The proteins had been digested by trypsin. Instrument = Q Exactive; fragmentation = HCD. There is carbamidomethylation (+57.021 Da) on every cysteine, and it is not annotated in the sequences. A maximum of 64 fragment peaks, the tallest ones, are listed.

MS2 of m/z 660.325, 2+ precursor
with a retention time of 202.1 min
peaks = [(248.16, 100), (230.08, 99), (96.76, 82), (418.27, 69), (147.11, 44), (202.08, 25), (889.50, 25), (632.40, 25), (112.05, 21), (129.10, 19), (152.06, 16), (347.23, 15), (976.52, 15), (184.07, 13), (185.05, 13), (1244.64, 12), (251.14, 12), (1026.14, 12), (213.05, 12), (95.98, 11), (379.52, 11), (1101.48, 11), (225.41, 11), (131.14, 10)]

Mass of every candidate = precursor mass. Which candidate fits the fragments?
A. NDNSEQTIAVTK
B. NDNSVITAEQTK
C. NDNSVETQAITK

A.

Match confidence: 0.99
Fragment annotation:
mz,ion
129.10,y1-H2O
147.11,y1
202.08,a2
213.05,b2-NH3
230.08,b2
248.16,y2
347.23,y3
418.27,y4
632.40,y6
889.50,y8
976.52,y9